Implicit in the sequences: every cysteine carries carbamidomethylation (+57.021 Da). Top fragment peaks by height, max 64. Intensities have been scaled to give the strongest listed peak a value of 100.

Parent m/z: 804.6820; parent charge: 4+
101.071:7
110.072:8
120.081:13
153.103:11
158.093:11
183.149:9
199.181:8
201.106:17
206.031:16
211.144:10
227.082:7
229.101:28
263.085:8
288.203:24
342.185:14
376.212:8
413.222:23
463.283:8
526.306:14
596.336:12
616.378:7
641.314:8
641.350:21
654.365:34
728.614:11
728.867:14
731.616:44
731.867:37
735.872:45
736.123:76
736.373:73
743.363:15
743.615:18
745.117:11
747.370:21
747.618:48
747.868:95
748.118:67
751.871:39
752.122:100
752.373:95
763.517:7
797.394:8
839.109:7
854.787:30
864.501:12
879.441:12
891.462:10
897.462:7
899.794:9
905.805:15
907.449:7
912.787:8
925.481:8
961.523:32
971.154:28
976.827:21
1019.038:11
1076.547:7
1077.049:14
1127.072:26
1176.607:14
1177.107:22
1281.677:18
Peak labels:
y5	616.38
y16²⁺	961.52
y16³⁺	641.35
y17²⁺	1019.04
y18²⁺	1076.55
y19²⁺	1127.07
y20²⁺	1176.61
y22²⁺	1281.68
y22³⁺	854.79
b2	229.10
b3	342.19
b4	413.22
b5	526.31
b6	654.37
b8	864.50
y1-NH3	158.09
a2	201.11
PLVTDD internal	641.31
imm. Q	101.07
imm. H	110.07
y18²⁺+i	1077.05
y20²⁺+i	1177.11
Putative peptide: PMIALQPLVTDDPTQVHHHQEVILVQTR
Confidence in the match: 0.90
Runners-up: n/a
Modifications: none | Elemental formula: C142H231N41O42S | Calculated monoisotopic mass: 3214.6921 Da | Error: +2.1 ppm | Backbone bonds with an ion: 11 of 27 | Source protein: Transcriptional repressor protein YY1 (YY1, P25490) | Protein positions: 82-109

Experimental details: Taxon: Homo sapiens. Recorded for this sample: strain: U2OS; material: cells; extract: SUMO-modified peptides enriched; method: Q Exactive HF, fractionated; fraction: fraction 5. Peptide fragmentation: HCD.